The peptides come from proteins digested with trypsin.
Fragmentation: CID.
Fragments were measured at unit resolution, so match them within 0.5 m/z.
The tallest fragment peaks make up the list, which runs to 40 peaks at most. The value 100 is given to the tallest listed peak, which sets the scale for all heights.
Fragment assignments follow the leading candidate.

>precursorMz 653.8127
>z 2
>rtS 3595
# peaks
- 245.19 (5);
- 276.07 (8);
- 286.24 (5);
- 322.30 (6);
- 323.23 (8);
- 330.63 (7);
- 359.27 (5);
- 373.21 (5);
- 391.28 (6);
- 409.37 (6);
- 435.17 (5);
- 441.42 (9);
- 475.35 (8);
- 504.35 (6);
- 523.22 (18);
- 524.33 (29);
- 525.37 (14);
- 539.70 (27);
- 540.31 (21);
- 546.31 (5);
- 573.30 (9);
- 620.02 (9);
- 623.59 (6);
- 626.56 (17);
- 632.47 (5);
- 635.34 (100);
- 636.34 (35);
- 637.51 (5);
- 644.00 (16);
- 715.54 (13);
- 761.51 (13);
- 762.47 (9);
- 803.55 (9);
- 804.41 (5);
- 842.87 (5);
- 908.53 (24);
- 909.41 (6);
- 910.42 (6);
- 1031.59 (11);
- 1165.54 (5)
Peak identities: 276.07 y2, 286.24 b3, 373.21 y3-H2O, 391.28 y3, 504.35 y4, 546.31 b5, 632.47 y5, 761.51 y6, 803.55 b7, 804.41 b7 M+1, 908.53 y7, 909.41 y7 M+1, 1031.59 b9
Proposed peptide: DLGLM[+15.9949]EQIDEK [99%]
Mods: oxidation on M5
Precursor mass error: -1.1 ppm
Intensity explained: 21%
Bonds covered: 7 of 10
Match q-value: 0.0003